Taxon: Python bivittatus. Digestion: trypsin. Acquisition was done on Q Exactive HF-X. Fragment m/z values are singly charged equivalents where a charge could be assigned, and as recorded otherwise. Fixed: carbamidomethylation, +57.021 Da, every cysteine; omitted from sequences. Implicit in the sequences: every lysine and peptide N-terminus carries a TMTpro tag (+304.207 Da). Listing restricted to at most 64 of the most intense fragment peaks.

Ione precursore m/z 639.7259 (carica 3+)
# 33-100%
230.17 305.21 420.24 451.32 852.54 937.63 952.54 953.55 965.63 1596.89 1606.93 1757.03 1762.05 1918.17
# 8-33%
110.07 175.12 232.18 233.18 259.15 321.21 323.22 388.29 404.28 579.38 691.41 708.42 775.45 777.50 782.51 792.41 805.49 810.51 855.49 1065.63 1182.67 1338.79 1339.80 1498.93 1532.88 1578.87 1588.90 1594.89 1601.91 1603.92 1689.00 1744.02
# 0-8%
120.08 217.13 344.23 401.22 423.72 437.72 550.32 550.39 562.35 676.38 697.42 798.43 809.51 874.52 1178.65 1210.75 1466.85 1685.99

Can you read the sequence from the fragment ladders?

Precursor m/z 639.7259 at 3+ works out to 1916.156 Da neutral mass.

y ladder as read from the C-terminus, with water plus a proton (19.018) as the base:
y1 451.32: +432.30 = K(+304.21)
y2 579.38: +128.06 = Q
y3 708.42: +129.04 = E
y4 855.49: +147.07 = F
y5 952.54: +97.05 = P
y6 1065.63: +113.09 = L/I
Beyond the last y ion, up to the whole peptide (MH+): 851.53 = a gap consistent with D + K(+304.21), after taking off the terminal +304.21

In the b series, reading runs from the N-terminus and begins at a proton (1.007):
b1 420.24: +419.23 = D with the terminal +304.21
b2 852.54: +432.30 = K(+304.21)
b3 965.63: +113.09 = L/I
b 1338.79: +373.16 = an unread stretch
b 1466.85: +128.06 = Q
Going from the last b ion to the whole peptide (MH+ minus water): 432.30 = K(+304.21)

Calculated mass 1916.155 Da; matched peptide DKLPFEQK. The ladders do not distinguish L from I.

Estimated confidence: 0.99
Annotation:
F immonium: 120.08
intact tag: 305.21
b1: 420.24
y1: 451.32
y2-NH3: 562.35
y2: 579.38
y3: 708.42
b2: 852.54
y4: 855.49
a3: 937.63
y5: 952.54
b3: 965.63
y6: 1065.63
b6: 1338.79
b6 isotope: 1339.80
b7: 1466.85